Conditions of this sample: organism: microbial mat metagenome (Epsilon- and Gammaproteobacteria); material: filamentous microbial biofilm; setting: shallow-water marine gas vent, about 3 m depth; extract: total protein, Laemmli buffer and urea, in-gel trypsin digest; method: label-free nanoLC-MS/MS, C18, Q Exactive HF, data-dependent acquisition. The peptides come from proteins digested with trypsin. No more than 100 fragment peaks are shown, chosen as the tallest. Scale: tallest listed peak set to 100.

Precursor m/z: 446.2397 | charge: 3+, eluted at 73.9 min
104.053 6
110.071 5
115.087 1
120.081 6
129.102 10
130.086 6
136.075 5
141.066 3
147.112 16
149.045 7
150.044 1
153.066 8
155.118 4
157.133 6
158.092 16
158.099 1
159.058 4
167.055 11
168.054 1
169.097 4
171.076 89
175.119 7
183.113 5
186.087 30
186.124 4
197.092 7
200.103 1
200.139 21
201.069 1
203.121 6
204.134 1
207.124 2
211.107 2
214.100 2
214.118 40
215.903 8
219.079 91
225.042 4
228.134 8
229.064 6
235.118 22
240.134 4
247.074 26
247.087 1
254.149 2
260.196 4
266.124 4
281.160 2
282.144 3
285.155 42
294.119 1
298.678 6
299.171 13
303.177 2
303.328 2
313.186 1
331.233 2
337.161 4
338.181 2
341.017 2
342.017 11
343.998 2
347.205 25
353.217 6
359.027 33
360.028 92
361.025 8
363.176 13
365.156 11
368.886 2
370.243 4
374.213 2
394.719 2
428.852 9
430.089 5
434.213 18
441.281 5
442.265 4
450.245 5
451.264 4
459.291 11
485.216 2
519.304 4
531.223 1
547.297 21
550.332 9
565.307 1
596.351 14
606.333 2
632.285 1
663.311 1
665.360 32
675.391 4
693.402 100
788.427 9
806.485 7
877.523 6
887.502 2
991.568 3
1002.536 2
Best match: DMVNAIPHQAIK (0.99)
Modified residues: none
Precursor mass error: +0.3 ppm
Share of listed intensity explained: 43%
Backbone bonds with an ion: 10 of 11
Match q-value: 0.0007
Precursor neutral mass: 1335.697 Da
Annotation:
- 147.112: y1
- 260.196: y2
- 331.233: y3
- 459.291: y4
- 596.351: y5
- 298.678: y5²⁺
- 693.402: y6
- 347.205: y6²⁺
- 806.485: y7
- 877.523: y8
- 991.568: y9
- 247.074: b2
- 531.223: b5
- 129.102: y1-H2O
- 130.086: y1-NH3
- 441.281: y4-H2O
- 442.265: y4-NH3
- 229.064: b2-H2O
- 219.079: a2
- 285.155: internal VNA
- 299.171: internal NAI
- 313.186: internal QAI
- 337.161: internal HQA
- 363.176: internal PHQ
- 434.213: internal PHQA
- 450.245: internal HQAI
- 547.297: internal PHQAI
- 104.053: imm. M
- 110.071: imm. H